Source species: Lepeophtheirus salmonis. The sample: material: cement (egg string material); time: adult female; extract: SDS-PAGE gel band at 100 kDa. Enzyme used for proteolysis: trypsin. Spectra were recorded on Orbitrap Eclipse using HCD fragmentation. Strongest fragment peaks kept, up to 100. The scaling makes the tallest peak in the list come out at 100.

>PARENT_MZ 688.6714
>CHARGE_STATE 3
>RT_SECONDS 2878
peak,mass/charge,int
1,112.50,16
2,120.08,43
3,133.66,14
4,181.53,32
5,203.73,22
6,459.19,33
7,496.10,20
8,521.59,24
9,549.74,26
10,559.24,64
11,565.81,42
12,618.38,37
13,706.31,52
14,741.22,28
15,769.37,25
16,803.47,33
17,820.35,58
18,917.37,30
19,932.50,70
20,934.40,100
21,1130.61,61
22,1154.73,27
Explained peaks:
mz,ion
120.08,imm F
459.19,b8-NH3²⁺
559.24,b5
565.81,y11²⁺
618.38,y6
706.31,b6
803.47,y8
820.35,b7
917.37,b8-NH3
932.50,y9
934.40,b8
1130.61,y11
Leading candidate: RADTDFNNPTENAISAVTK (confidence 90%)
Modifications: none
Elemental formula: C86H138N26O33
Matched intensity: 73%
Backbone bonds with an ion: 7 of 18
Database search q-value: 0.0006
Observed mass: 2062.992 Da